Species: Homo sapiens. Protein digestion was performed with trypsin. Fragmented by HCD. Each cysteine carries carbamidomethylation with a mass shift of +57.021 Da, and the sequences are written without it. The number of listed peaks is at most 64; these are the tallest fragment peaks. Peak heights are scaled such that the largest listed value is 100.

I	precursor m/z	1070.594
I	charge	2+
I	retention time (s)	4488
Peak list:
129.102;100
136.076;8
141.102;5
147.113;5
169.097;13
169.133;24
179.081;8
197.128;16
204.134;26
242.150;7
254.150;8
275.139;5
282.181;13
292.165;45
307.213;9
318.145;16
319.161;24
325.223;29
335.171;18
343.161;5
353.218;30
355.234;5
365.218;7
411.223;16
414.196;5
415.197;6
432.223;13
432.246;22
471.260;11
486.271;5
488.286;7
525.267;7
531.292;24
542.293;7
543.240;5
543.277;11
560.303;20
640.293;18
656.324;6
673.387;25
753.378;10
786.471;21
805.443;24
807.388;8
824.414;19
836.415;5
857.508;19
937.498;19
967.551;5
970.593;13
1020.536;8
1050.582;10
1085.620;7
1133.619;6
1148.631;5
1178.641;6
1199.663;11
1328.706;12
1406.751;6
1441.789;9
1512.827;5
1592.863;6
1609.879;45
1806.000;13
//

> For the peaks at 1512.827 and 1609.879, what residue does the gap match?
gap=97.052; residue=proline (P); residue mass=97.053

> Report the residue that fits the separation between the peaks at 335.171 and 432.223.
It works out to 97.052, which fits proline (P) (residue mass 97.053).

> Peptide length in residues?
It has 19 residues.

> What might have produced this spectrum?
[Carbamyl]-YKPVPALENDLALLQLDGK (very strong)

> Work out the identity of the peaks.
y1-H2O 129.102 | Y immonium 136.076 | PA-CO internal 141.102 | y1 147.113 | PA internal 169.097 | PV-CO internal 169.133 | a1 179.081 | PV internal 197.128 | y2 204.134 | LQ internal 242.150 | PAL internal 282.181 | b2-NH3 318.145 | y3 319.161 | KPV internal 325.223 | b2 335.171 | NDL internal 343.161 | LLQ internal 355.234 | PVPA internal 365.218 | PALE internal 411.223 | NDLA internal 414.196 | b3-NH3 415.197 | b3 432.223 | y4 432.246 | PALEN internal 525.267 | b4 531.292 | y5-H2O 542.293 | y5-NH3 543.277 | y5 560.303 | PALEND internal 640.293 | y6 673.387 | y7 786.471 | y15 2+ 805.443 | y8 857.508 | y18 2+ 967.551 | y9 970.593 | y10 1085.620 | y11 1199.663 | y12 1328.706 | y13 1441.789 | y14 1512.827 | y15-NH3 1592.863 | y15 1609.879 | y17 1806.000